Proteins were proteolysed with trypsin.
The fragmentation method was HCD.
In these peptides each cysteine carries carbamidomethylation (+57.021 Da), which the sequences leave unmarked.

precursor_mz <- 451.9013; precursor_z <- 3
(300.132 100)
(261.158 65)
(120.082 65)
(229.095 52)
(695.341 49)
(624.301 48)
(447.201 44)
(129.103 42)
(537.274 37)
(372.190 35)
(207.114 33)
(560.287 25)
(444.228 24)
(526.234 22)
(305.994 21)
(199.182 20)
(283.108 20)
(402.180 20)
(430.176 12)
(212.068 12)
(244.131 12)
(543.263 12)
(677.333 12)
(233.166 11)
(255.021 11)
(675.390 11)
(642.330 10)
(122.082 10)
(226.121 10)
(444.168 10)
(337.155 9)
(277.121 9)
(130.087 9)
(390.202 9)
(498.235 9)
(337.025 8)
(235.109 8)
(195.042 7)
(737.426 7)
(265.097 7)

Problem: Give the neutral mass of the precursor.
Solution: M = (m/z − 1.00728) × 3 = 1352.682 Da.

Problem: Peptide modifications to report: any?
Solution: No, nothing to report.

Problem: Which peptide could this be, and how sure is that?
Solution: NNAFIVASFENK [very high, 99%]

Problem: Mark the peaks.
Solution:
300.132  b3
261.158  y2
120.082  Imm-F
229.095  b2
695.341  y6
624.301  y5
447.201  b4
129.103  y1-H2O
537.274  y4
372.190  y3-H2O
207.114  SF-CO internal
560.287  b5
283.108  b3-NH3
430.176  b4-NH3
212.068  b2-NH3
244.131  y2-NH3
543.263  b5-NH3
677.333  y6-H2O
642.330  b6-NH3
277.121  FE internal
130.087  y1-NH3
390.202  y3
235.109  SF internal

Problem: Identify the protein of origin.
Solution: Protein BTG3 (BTG3, Q14201), residues 109 to 120.

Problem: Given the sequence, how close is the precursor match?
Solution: Computed m/z 451.8981, giving +7.1 ppm error.